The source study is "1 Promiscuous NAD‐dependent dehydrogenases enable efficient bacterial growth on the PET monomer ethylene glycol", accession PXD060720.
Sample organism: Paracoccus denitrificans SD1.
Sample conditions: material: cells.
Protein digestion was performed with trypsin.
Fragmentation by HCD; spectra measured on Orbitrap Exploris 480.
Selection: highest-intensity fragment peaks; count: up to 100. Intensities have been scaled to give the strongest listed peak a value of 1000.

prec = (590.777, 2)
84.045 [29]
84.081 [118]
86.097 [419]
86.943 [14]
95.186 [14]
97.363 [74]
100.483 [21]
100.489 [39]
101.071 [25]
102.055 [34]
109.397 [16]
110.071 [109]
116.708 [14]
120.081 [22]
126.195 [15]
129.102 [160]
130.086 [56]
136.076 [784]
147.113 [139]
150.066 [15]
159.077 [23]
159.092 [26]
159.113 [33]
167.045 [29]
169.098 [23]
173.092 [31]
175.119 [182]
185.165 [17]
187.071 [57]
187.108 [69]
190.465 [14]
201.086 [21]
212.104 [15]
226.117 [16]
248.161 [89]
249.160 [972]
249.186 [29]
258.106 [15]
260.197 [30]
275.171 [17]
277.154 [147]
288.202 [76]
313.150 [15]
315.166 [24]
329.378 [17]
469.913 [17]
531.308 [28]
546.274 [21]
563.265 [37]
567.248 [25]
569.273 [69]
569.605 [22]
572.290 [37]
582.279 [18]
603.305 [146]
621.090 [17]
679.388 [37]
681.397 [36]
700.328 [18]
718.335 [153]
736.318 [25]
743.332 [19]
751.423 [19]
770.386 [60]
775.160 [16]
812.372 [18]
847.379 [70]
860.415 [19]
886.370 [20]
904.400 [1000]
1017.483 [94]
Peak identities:
Imm-E-H2O 84.045
Imm-L/I 86.097
Imm-E 102.055
Imm-Y 136.076
int(GE-CO) 159.077
y1 175.119
int(GE) 187.071
a2 249.160
b2 277.154
y2 288.202
y5 603.305
y6-H2O 700.328
y6 718.335
y7 847.379
y8 904.400
y9 1017.483
Best candidate: YIGEDGEELR (confidence 0.99)
PTMs: none; Formula: C50H77N13O20; Intensity explained: 68%; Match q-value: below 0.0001; Measured neutral mass: 1179.539 Da